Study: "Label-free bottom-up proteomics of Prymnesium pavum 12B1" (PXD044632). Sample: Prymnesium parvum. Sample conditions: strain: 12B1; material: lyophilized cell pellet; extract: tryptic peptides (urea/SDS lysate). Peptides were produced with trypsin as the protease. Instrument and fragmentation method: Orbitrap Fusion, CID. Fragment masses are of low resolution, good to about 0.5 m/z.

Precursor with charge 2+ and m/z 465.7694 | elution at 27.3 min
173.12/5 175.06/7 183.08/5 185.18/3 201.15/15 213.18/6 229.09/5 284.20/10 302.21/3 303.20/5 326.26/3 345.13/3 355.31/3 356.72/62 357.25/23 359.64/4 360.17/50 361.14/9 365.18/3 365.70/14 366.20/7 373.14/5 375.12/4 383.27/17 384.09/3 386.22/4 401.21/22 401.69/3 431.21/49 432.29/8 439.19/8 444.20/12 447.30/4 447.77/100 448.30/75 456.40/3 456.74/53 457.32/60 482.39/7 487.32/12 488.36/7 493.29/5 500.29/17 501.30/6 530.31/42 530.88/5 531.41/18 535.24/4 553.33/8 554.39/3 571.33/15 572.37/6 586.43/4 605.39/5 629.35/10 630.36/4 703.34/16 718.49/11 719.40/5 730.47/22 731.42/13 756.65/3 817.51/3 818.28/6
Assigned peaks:
ion	m/z
y1 +R	175.06
y2 +Q	303.20
y3 +G	360.17
y4 +A	431.21
y5 +V	530.31
y6 +V	629.35
y7 +T	730.47
y7 2+	365.70
y8 +S	817.51
b2 +LS	201.15
b3 +T	302.21
b4 +V	401.21
b5 +V	500.29
b6 +A	571.33
b2-H2O	183.08
b3-H2O	284.20
b4-H2O	383.27
b6-H2O	553.33
a2	173.12
parent-H2O 2+	456.74
y3 isotope	361.14
b4-H2O isotope	384.09
y4 isotope	432.29
b5 isotope	501.30
b6-H2O isotope	554.39
b6 isotope	572.37
y6 isotope	630.36
y7 isotope	731.42
First choice: LSTVVAGQR
Chance of being right: 99%
Molecular formula: C39H71N13O13; Calculated monoisotopic mass: 929.5294 Da; Precursor mass error: -5.6 ppm; Explained intensity: 46%; Backbone bonds with an ion: 8 of 8; Taxon: Prymnesium parvum; Precursor neutral mass: 929.524 Da; Residues the ladder does not order: none